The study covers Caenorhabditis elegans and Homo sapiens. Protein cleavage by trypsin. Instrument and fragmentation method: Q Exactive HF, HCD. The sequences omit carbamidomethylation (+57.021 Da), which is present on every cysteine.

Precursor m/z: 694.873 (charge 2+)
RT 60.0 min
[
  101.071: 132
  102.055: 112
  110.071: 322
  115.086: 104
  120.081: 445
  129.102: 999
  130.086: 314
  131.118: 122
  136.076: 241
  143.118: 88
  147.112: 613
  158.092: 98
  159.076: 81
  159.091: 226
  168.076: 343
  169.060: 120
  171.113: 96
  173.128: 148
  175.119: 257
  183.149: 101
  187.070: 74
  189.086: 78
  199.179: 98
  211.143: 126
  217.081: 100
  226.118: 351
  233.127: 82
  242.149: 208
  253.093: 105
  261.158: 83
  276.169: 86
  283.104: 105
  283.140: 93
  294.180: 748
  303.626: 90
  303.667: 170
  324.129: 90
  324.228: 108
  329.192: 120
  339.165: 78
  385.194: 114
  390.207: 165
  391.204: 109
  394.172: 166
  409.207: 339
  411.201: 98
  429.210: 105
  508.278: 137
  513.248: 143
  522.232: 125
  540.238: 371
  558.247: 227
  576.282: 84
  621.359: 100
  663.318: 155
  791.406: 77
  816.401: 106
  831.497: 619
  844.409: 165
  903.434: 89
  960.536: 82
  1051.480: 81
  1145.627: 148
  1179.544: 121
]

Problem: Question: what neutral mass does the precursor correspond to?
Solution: That works out to 1387.731 Da: (m/z − 1.00728) × 2.

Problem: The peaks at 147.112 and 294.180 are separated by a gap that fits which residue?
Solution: The spacing of 147.068 matches phenylalanine (F), whose residue mass is 147.068.

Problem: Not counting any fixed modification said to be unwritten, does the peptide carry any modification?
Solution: No modifications to list.

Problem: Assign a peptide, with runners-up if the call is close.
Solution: EGNKEPILVDFK, firm

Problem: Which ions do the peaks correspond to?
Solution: 102.055 is a1, 120.081 is imm F, 129.102 is y1-H2O, 130.086 is y1-NH3, 147.112 is y1, 159.076 is a2, 169.060 is b2-H2O, 183.149 is internal PI-CO, 187.070 is b2, 211.143 is internal PI, 276.169 is y2-H2O, 283.104 is b3-H2O, 294.180 is y2, 324.228 is internal PIL, 409.207 is y3, 411.201 is b4-H2O, 429.210 is b4, 508.278 is y4, 540.238 is b5-H2O, 558.247 is b5, 621.359 is y5, 831.497 is y7, 960.536 is y8

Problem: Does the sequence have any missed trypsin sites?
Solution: The enzyme failed to cut after K4, giving a count of 1.

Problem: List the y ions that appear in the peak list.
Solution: y1, y2, y3, y4, y5, y7 and y8.

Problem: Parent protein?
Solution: Protein SON (SON, P18583, Homo sapiens), residues 2329 to 2340.